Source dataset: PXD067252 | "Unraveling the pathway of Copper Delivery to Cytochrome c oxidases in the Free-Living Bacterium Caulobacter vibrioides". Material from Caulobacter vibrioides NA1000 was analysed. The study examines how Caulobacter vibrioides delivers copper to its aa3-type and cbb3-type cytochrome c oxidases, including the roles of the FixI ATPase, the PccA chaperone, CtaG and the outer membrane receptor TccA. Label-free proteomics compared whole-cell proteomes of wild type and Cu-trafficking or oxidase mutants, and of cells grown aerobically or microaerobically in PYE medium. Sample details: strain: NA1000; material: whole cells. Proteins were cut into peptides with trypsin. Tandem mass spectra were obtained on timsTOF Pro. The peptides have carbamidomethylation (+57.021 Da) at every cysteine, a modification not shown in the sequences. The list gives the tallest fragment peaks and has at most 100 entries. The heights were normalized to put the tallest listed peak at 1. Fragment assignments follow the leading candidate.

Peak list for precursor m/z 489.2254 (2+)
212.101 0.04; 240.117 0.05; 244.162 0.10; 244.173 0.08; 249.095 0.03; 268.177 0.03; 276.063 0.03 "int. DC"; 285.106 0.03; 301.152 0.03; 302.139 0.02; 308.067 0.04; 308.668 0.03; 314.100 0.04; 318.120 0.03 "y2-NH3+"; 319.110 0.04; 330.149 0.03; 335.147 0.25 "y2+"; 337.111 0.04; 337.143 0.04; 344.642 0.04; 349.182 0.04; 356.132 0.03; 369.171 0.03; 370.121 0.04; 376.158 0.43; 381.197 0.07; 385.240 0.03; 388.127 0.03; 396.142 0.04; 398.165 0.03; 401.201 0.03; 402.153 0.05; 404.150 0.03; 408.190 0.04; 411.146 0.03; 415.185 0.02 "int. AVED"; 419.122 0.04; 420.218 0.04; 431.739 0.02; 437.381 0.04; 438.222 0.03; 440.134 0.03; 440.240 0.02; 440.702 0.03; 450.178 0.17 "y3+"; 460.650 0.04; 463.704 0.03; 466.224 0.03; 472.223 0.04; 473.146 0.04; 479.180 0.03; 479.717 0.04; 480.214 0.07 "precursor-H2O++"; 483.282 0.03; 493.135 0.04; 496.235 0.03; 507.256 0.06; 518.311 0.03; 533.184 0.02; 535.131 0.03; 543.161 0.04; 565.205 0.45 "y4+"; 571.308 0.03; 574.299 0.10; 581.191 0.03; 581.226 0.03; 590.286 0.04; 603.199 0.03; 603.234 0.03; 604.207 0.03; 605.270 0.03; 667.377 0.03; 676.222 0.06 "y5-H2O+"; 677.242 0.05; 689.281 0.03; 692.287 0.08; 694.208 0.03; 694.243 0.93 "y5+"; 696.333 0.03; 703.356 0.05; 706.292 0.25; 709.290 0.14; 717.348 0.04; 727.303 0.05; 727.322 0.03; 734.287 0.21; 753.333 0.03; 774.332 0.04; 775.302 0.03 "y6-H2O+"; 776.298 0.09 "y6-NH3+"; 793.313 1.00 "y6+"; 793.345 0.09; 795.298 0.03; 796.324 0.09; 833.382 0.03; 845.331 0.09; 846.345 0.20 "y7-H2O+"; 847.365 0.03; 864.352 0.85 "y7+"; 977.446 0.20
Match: IAVEDDCR (90%)
Mods: only the fixed ones; Molecular formula: C38H64N12O16S; Precursor error: +8.0 ppm; Intensity explained: 49%; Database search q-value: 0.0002; Taxon: Caulobacter vibrioides; Precursor neutral mass: 976.436 Da; Order not shown by the fragments: C7-R8